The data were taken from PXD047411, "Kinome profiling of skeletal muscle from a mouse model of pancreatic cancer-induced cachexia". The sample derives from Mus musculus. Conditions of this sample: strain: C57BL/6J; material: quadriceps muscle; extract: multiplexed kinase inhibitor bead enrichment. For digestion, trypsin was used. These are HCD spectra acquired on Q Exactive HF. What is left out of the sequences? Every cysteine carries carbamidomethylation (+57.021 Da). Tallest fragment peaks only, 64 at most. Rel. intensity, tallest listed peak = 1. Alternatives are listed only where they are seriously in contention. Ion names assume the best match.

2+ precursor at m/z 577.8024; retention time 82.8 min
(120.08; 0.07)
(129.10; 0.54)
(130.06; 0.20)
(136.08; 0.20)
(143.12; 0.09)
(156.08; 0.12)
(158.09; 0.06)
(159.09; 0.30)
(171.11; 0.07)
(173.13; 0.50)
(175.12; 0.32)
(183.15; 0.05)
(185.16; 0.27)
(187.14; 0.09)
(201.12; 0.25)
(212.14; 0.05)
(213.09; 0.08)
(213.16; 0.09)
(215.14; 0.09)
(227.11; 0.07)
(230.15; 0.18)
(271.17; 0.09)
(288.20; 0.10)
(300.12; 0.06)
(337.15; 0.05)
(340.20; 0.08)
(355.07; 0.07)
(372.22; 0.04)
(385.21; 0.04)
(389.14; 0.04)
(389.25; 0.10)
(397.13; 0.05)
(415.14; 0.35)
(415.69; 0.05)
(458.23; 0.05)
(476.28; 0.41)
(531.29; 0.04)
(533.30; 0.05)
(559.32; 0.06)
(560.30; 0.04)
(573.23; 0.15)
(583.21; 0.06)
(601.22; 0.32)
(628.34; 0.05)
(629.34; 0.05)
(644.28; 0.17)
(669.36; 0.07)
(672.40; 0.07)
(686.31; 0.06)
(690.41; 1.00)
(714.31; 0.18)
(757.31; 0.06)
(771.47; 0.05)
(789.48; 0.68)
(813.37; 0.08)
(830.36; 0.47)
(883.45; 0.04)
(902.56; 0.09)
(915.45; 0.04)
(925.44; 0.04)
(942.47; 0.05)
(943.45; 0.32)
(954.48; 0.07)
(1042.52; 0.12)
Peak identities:
ion	m/z
y1	156.08
a2	173.13
b2	201.12
y2	227.11
y3	340.20
y6	669.36
y8	883.45
y9	954.48
Rank 1: SLADVDTILAH
Probability: 80%
Lower-ranked matches: anything else (confidence 20%)
Observed mass: 1153.590 Da